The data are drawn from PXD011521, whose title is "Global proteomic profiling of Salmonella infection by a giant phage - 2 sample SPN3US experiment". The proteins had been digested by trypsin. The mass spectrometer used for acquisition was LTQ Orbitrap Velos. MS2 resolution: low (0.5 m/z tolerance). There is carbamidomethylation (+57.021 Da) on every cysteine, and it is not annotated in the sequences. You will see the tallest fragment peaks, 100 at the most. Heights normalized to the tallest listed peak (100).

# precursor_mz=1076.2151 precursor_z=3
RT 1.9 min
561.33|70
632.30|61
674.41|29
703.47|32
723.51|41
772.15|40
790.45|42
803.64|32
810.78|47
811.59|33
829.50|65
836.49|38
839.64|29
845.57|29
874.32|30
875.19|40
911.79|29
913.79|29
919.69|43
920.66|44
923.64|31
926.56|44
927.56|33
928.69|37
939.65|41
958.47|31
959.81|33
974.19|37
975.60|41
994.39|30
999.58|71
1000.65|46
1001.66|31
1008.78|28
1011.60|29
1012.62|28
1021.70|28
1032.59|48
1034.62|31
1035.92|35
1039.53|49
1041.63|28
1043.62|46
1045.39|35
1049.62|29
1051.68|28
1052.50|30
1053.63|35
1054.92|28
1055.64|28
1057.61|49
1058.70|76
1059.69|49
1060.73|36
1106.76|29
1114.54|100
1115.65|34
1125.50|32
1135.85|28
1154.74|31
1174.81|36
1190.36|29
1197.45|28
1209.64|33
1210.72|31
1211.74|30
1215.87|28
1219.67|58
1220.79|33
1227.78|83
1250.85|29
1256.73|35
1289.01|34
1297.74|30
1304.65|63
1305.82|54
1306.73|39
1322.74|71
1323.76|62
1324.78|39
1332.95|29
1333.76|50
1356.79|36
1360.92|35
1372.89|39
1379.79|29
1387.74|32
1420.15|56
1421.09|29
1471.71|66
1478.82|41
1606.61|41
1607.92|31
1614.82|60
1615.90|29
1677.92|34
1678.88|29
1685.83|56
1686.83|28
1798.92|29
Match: unidentified
Neutral mass: 3225.623 Da